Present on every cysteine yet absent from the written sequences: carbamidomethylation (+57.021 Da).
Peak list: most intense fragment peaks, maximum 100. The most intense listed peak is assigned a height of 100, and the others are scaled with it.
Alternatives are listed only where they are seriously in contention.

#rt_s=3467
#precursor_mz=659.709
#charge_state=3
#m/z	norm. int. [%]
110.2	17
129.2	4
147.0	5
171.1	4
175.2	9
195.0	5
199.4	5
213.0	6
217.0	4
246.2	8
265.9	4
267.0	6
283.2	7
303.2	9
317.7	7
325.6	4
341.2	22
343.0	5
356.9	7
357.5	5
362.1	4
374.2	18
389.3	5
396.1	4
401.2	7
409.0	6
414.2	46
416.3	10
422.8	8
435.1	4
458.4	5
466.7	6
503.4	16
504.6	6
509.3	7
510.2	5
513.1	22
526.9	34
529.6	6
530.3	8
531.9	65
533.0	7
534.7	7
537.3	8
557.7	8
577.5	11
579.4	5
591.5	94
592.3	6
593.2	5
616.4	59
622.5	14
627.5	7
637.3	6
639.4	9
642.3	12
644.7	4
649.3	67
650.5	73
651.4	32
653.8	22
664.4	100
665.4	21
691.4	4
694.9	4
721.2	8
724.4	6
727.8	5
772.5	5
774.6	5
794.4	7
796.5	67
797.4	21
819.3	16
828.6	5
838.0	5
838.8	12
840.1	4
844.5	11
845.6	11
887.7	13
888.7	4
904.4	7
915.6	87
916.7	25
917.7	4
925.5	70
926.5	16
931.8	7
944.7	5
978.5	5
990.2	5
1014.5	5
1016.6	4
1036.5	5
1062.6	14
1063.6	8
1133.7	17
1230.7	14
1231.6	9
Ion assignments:
175.2	y1 +R
389.3	y3 +TI
649.3	y5 +PY
796.5	y6 +F
925.5	y7 +E
1062.6	y8 +H
531.9	y8^2+
1133.7	y9 +A
1230.7	y10 +P
664.4	y11^2+ +P
819.3	y14^2+ +PVL
341.2	b3 +AIR
537.3	b5 +PV
650.5	b6 +L
374.2	b7^2+ +P
844.5	b8 +P
422.8	b8^2+
915.6	b9 +A
458.4	b9^2+
526.9	b10^2+ +H
591.5	b11^2+ +E
845.6	b15^2+
622.5	a6
653.8	precursor-H2O^3+
110.2	immonium H
651.4	b6 M+1
797.4	y6 M+1
916.7	b9 M+1
926.5	y7 M+1
1063.6	y8 M+1
1231.6	y10 M+1
Suggested sequence: AIRPVLPPAHEFPYTIR
ID confidence: firm
Other contenders: none in contention
Modifications: none | Molecular formula: C94H145N25O22 | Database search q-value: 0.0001 | Protein: Polyribonucleotide nucleotidyltransferase (pnp, A9W8P8) | Location: 411-427 | Measured neutral mass: 1976.105 Da | Order not fixed by the main ion series: A1-R3, P4-V5, P13-Y14

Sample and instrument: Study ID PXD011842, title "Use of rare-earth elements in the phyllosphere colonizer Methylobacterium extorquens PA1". Sample organism: Methylorubrum extorquens PA1. Experimental condition: strain: PA1; material: bacterial cells. Digestion enzyme: trypsin. Spectra were recorded on Orbitrap Fusion using HCD fragmentation. Fragment masses are of low resolution, good to about 0.5 m/z.